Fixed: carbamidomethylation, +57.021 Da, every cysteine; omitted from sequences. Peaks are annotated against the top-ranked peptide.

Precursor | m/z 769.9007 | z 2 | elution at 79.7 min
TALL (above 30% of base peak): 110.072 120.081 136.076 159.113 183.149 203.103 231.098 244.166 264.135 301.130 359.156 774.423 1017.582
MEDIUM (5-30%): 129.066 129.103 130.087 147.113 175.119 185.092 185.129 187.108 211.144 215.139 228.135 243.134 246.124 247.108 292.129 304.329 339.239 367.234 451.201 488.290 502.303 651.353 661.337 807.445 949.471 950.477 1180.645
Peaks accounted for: b3 at 359.156; y9 at 1017.582; y2 at 244.166; b2 at 231.098; a2 at 203.103; int. QY-CO at 264.135; immonium Y at 136.076; int. PI-CO at 183.149; y1-H2O at 129.103; int. PIGVYM at 661.337; y1 at 147.113; y7 at 807.445; int. PIGV at 367.234; int. PI at 211.144; y1-NH3 at 130.087; y5 at 651.353; y10 at 1180.645; y4 at 488.290; y3-H2O at 339.239; int. QY at 292.129; int. GVYM at 451.201
First choice: TEQYPIGVYMLPK [99%]
Elemental formula: C72H111N15O20S
Bonds covered: 8 of 12
Measured neutral mass: 1537.787 Da
Order not shown by the fragments: T1-E2, P5-I6, G7-V8, M10-L11

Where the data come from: The protease here was trypsin. Instrument = Q Exactive.